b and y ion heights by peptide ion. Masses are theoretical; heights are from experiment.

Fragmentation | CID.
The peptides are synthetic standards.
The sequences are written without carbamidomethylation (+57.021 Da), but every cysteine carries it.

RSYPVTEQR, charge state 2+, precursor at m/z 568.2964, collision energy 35
175.119; 9 (y1)
244.140; 4 (b2)
267.138; 5 (y4++)
303.178; 96 (y2)
352.690; 1 (b6++)
365.198; 2 (y6++)
407.204; 10 (b3)
417.211; 1 (b7++)
432.220; 1 (y3)
446.730; 1 (y7++)
481.241; 2 (b8++)
490.246; 1 (y8++)
504.257; 2 (b4)
533.268; 4 (y4)
603.325; 18 (b5)
632.336; 2 (y5)
704.373; 12 (b6)
729.389; 20 (y6)
833.415; 100 (b7)
892.452; 11 (y7)
961.474; 16 (b8)
979.484; 21 (y8)

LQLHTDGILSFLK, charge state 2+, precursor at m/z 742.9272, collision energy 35
242.150; 20 (b2)
260.197; 5 (y2)
355.234; 9 (b3)
383.198; 1 (b7++)
389.247; 1 (y7++)
407.265; 13 (y3)
439.740; 1 (b8++)
492.293; 18 (b4)
494.297; 22 (y4)
496.282; 2 (b9++)
497.284; 1 (y9++)
539.798; 1 (b10++)
565.814; 51 (y10++)
593.341; 13 (b5)
607.381; 21 (y5)
613.332; 46 (b11++)
622.356; 77 (y11++)
669.874; 3 (b12++)
686.385; 6 (y12++)
708.367; 21 (b6)
720.465; 8 (y6)
765.389; 3 (b7)
777.487; 42 (y7)
878.473; 18 (b8)
892.514; 41 (y8)
991.557; 18 (b9)
993.562; 100 (y9)
1078.589; 9 (b10)
1130.620; 70 (y10)
1225.658; 17 (b11)
1243.704; 45 (y11)
1338.742; 16 (b12)
1371.763; 1 (y12)

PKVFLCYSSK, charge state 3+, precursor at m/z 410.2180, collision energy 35
147.113; 4 (y1)
161.092; 1 (y3++)
163.115; 1 (b3++)
226.155; 4 (b2)
234.145; 7 (y2)
236.650; 1 (b4++)
242.624; 5 (y4++)
293.192; 14 (b5++)
321.177; 30 (y3)
322.639; 31 (y5++)
325.223; 4 (b3)
373.207; 13 (b6++)
379.181; 7 (y6++)
452.715; 2 (y7++)
454.739; 3 (b7++)
472.292; 7 (b4)
484.240; 100 (y4)
498.255; 4 (b8++)
502.250; 4 (y8++)
541.771; 3 (b9++)
566.297; 27 (y9++)
585.376; 10 (b5)
644.271; 56 (y5)
745.407; 6 (b6)
757.355; 7 (y6)
904.423; 1 (y7)
908.470; 1 (b7)
995.502; 1 (b8)
1003.492; 1 (y8)

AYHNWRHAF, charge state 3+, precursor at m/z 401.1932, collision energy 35
166.086; 6 (y1)
235.108; 4 (b2)
237.123; 3 (y2)
243.608; 1 (b4++)
336.648; 2 (b5++)
358.685; 1 (y5++)
372.167; 2 (b3)
374.182; 1 (y3)
414.699; 1 (b6++)
415.706; 7 (y6++)
483.228; 12 (b7++)
484.236; 100 (y7++)
486.210; 1 (b4)
518.747; 14 (b8++)
530.283; 1 (y4)
565.768; 10 (y8++)
672.289; 1 (b5)
716.363; 1 (y5)
828.390; 1 (b6)
830.406; 2 (y6)
965.449; 1 (b7)